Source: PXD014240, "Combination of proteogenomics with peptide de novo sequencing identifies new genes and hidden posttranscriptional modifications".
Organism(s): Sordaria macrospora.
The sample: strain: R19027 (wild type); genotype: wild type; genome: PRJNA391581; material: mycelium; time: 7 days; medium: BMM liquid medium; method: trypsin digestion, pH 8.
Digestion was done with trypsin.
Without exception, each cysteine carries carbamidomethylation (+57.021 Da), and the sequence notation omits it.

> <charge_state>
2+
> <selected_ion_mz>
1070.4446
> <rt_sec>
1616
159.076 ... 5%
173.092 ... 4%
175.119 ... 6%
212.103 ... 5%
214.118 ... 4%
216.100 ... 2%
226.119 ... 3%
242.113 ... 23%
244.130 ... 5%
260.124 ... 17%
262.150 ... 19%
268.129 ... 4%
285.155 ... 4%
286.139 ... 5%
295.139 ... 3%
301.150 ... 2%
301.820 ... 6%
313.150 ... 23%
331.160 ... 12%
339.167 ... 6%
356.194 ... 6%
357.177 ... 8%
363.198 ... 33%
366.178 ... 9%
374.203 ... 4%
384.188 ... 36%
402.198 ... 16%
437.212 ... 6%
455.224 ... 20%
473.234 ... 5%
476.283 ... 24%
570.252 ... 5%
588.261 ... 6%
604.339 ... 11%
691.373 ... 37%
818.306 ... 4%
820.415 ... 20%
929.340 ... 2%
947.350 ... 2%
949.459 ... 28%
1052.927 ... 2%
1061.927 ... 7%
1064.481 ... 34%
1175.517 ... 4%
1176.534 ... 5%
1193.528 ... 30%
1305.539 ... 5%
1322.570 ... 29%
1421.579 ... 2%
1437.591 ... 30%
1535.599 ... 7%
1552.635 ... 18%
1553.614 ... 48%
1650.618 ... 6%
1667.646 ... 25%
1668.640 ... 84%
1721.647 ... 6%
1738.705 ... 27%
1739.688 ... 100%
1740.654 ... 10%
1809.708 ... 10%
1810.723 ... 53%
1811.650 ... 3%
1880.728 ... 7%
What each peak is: {"y1": 175.12, "y2": 262.15, "y3": 363.20, "y4": 476.28, "y5": 604.34, "y6": 691.37, "y7": 820.42, "y8": 949.46, "y9": 1064.48, "y10": 1193.53, "y11": 1322.57, "y12": 1437.59, "y13": 1552.64, "y14": 1667.65, "y15": 1738.71, "y16": 1809.71, "b2": 159.08, "b3": 260.12, "b4": 331.16, "b5": 402.20, "b6": 473.23, "b7": 588.26, "b9": 818.31, "b10": 947.35, "y10-H2O": 1175.52, "y11-NH3": 1305.54, "y13-NH3": 1535.60, "y14-NH3": 1650.62, "y15-NH3": 1721.65, "b3-H2O": 242.11, "b4-H2O": 313.15, "b5-H2O": 384.19, "b6-H2O": 455.22, "b7-H2O": 570.25, "b10-H2O": 929.34, "a5": 374.20, "prec-NH3++": 1061.93, "internal-TA": 173.09, "internal-AAA": 214.12, "internal-SQ": 216.10, "internal-TAA-H2O": 226.12, "internal-TAA": 244.13, "internal-GTAA": 301.15}
Assignment: TGTAAADDDEEDEESQLTSR [almost certain, 99%]
PTMs: none
Formula: C82H130N24O43
Calculated monoisotopic mass: 2138.8724 Da
Bonds covered: 18 of 19
Organism: Sordaria macrospora
Residues whose order the peaks leave open: T1-G2